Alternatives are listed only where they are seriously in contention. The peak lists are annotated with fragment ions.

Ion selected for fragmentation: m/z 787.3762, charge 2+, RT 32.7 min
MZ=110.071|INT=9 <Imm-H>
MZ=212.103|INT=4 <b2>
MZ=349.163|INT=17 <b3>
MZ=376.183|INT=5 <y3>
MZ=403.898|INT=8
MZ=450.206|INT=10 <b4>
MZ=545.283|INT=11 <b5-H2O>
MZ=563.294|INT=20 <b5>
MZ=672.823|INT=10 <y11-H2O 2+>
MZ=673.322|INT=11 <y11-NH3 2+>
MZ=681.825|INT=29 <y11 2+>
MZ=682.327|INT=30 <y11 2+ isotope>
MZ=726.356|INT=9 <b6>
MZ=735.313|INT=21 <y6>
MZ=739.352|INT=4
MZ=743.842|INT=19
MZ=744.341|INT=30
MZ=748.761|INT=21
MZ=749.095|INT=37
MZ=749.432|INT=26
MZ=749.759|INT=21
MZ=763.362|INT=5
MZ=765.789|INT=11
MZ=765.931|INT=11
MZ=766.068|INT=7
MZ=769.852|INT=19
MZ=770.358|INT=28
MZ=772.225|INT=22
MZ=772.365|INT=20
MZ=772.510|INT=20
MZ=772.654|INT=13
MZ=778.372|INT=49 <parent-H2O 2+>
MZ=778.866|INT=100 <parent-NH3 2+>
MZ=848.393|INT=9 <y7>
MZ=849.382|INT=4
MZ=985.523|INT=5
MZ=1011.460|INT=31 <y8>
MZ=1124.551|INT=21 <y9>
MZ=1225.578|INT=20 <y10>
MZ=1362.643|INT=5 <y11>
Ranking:
* PNHTIYINNMNDK (almost certain)
Elemental formula: C67H104N20O22S
Explained intensity: 56%
Backbone bonds with an ion: 7 of 12

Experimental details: The sample was prepared from Homo sapiens. Protease for the digest: trypsin. Spectra were acquired by HCD fragmentation.